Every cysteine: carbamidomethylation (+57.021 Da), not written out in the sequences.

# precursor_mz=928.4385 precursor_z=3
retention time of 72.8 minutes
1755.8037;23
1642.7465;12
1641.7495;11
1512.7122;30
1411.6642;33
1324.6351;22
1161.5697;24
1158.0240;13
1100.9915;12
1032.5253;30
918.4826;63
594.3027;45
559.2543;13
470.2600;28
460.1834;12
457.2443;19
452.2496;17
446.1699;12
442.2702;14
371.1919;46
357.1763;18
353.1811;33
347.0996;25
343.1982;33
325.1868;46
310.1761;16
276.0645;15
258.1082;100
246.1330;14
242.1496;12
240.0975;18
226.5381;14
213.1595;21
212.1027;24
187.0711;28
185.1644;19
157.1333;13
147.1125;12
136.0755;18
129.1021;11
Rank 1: EGAIVIACDVNETSYENPNIHFYK
Probability correct: 99%
Other candidates: nothing close
Modifications: only the fixed ones | Elemental formula: C123H183N31O41S | Calculated mass: 2782.2908 Da | Precursor error: +1.0 ppm | Cleavages seen: 17 of 23 | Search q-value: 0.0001 | From protein: Ketoreductase domain-containing protein (Ferpe_0221, H9UA29) | Position in protein: 28-51 | Taxon: Fervidobacterium pennivorans | Order not shown by the fragments: E1-G2, A7-V10, P18-I20
Interpreted peaks:
1755.8037;23 [y14]
1642.7465;12 [y13 13C]
1641.7495;11 [y13]
1512.7122;30 [y12]
1411.6642;33 [y11]
1324.6351;22 [y10]
1161.5697;24 [y9]
1158.0240;13 [unassigned]
1100.9915;12 [y18²⁺]
1032.5253;30 [y8]
918.4826;63 [y7]
594.3027;45 [y4]
559.2543;13 [unassigned]
470.2600;28 [b5]
460.1834;12 [internal IACD]
457.2443;19 [y3]
452.2496;17 [b5-H2O]
446.1699;12 [internal ACDV]
442.2702;14 [unassigned]
371.1919;46 [b4]
357.1763;18 [unassigned]
353.1811;33 [b4-H2O]
347.0996;25 [internal ACD]
343.1982;33 [a4]
325.1868;46 [internal PNI]
310.1761;16 [y2]
276.0645;15 [internal CD]
258.1082;100 [b3]
246.1330;14 [unassigned]
242.1496;12 [internal GAI]
240.0975;18 [b3-H2O]
226.5381;14 [unassigned]
213.1595;21 [internal IV]
212.1027;24 [internal NP]
187.0711;28 [b2]
185.1644;19 [internal IV-CO]
157.1333;13 [unassigned]
147.1125;12 [y1]
136.0755;18 [imm(Y)]
129.1021;11 [y1-H2O]

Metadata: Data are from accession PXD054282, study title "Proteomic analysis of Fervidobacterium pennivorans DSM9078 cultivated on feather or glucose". Source species: Fervidobacterium pennivorans DSM 9078. Sample details: strain: DSM 9078; genome: CP003260. Peptides were produced with trypsin as the protease. For these measurements the instrument was Orbitrap Exploris 480.